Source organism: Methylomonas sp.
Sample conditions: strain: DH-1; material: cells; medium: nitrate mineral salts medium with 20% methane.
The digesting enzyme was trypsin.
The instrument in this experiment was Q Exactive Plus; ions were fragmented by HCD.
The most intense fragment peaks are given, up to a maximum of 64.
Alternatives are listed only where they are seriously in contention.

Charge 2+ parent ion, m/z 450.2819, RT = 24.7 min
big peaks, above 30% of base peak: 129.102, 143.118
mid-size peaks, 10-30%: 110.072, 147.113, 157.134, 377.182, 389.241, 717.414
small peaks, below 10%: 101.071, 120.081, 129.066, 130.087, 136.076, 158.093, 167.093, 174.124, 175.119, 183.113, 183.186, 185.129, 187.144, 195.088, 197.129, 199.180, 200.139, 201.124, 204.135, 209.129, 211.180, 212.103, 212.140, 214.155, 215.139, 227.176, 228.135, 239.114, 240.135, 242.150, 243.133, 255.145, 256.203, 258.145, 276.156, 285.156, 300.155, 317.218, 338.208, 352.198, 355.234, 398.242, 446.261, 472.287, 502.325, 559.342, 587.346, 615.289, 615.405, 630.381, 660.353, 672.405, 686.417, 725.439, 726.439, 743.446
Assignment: (cam)-VQILLEK - likely
Fragment ions: 147.113 is y1, 276.156 is y2, 389.241 is y3, 502.325 is y4, 615.405 is y5, 285.156 is b2, 398.242 is b3, 130.087 is y1-17, 258.145 is y2-18, 726.439 is y6-17, 129.102 is a1, 355.234 is internal-QIL, 101.071 is imm(Q)